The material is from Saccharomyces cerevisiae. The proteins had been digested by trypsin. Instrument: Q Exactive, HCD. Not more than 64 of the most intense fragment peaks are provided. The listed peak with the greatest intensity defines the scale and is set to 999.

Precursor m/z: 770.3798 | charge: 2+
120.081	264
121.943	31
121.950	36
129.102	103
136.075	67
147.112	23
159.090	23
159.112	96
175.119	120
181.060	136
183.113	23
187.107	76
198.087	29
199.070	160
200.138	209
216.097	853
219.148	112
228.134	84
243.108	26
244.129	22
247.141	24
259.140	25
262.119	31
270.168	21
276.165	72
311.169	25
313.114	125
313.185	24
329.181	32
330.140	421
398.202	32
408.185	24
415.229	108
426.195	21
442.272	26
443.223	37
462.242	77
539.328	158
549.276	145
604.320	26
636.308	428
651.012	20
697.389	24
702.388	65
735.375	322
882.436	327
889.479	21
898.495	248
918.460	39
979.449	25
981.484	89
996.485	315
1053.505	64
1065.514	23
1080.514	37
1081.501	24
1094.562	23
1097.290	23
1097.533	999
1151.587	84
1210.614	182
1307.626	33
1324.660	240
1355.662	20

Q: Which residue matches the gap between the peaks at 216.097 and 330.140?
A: The two peaks differ by 114.043; this matches asparagine (N), residue mass 114.043.

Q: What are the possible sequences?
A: SQNITNFVSSWTR [0.99]

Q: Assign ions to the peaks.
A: 120.081 [immonium F]; 159.090 [immonium W]; 159.112 [internal VS-CO]; 175.119 [y1]; 187.107 [internal VS]; 198.087 [b2-H2O]; 199.070 [b2-NH3]; 200.138 [internal NI-CO]; 216.097 [b2]; 219.148 [internal FV-CO]; 228.134 [internal NI]; 243.108 [internal QN]; 247.141 [internal FV]; 259.140 [y2-NH3]; 262.119 [internal NF]; 276.165 [y2]; 311.169 [internal NIT-H2O]; 313.114 [b3-NH3]; 329.181 [internal NIT]; 330.140 [b3]; 415.229 [a4]; 426.195 [b4-NH3]; 443.223 [b4]; 462.242 [y3]; 549.276 [y4]; 636.308 [y5]; 735.375 [y6]; 882.436 [y7]; 996.485 [y8]; 1080.514 [y9-NH3]; 1097.533 [y9]; 1210.614 [y10]; 1307.626 [y11-NH3]; 1324.660 [y11]

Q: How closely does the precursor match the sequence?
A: The computed m/z is 770.3812; the error is therefore -1.8 ppm.

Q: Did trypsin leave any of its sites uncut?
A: Missed sites: 0.